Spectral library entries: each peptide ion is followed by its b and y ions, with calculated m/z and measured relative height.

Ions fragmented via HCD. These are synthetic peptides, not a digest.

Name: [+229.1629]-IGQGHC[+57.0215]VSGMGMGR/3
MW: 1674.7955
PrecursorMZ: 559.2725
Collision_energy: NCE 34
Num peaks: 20
175.119 140 y1
343.254 50 b1
361.711 599 b5^2
400.276 40 b2
420.202 120 y4
441.726 729 b6^2
477.701 30 y9^2
491.261 180 b7^2
528.334 200 b3
534.777 60 b8^2
546.231 70 y10^2
551.243 60 y5
563.287 80 b9^2
585.356 659 b4
608.264 320 y6
657.318 60 b11^2
695.296 999 y7
722.415 290 b5
794.365 529 y8
954.395 450 y9

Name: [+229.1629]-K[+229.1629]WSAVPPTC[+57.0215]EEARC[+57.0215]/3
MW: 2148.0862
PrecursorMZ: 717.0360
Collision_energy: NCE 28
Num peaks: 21
179.048 60 y1
294.218 30 b1^2
387.257 30 b2^2
406.187 90 y3
430.773 90 b3^2
466.292 360 b4^2
511.705 40 y8^2
515.826 999 b5^2
535.229 20 y4
560.232 679 y9^2
564.352 50 b6^2
587.428 20 b1
663.403 20 b8^2
807.939 20 b10^2
824.303 20 y6
872.461 30 b11^2
925.350 20 y7
931.577 60 b4
1022.403 80 y8
1030.645 210 b5
1119.456 250 y9

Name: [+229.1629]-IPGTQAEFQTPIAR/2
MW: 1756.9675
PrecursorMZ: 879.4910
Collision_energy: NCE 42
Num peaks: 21
175.119 649 y1
246.156 120 y2
343.254 999 b1
359.240 20 y3
456.293 370 y4
497.328 40 b3
557.341 90 y5
598.376 40 b4
685.399 50 y6
726.435 40 b5
797.472 40 b6
832.468 170 y7
926.514 70 b7
961.510 60 y8
1032.547 80 y9
1073.583 10 b8
1160.606 30 y10
1201.641 10 b9
1261.654 10 y11
1318.675 40 y12
1415.728 180 y13

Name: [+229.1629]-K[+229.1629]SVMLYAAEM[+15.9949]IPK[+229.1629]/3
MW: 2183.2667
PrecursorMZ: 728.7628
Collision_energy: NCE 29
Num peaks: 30
237.168 30 y2^2
367.228 10 y4^2
376.276 70 y1
387.268 40 b3^2
431.749 10 y5^2
452.788 80 b4^2
473.328 999 y2
502.786 10 y7^2
509.330 190 b5^2
586.413 120 y3
587.428 30 b1
590.862 310 b6^2
626.380 410 b7^2
661.899 340 b8^2
726.420 579 b9^2
733.448 100 y4
773.529 10 b3
799.430 40 y12^2
799.938 470 b10^2
856.480 310 b11^2
862.491 60 y5
904.569 20 b4
933.528 60 y6
1004.565 30 y7
1017.653 30 b5
1167.628 10 y8
1180.716 30 b6
1251.754 30 b7
1322.791 10 b8
1451.833 10 b9

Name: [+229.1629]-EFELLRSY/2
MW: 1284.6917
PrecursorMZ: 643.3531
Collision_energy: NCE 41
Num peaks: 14
182.081 120 y1
269.113 70 y2
359.213 240 b1
425.214 50 y3
506.281 210 b2
509.300 110 b6^2
538.298 50 y4
552.816 30 b7^2
635.324 999 b3
651.382 160 y5
748.408 669 b4
780.425 60 y6
861.492 190 b5
927.493 220 y7

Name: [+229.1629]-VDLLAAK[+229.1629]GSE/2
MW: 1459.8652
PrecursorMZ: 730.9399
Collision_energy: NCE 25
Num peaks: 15
329.239 460 b1
444.266 999 b2
557.350 280 b3
585.387 789 b7^2
613.897 320 b8^2
649.372 170 y4
657.413 460 b9^2
670.434 420 b4
720.409 360 y5
741.471 230 b5
791.446 350 y6
812.508 70 b6
904.530 170 y7
1017.614 470 y8
1132.641 200 y9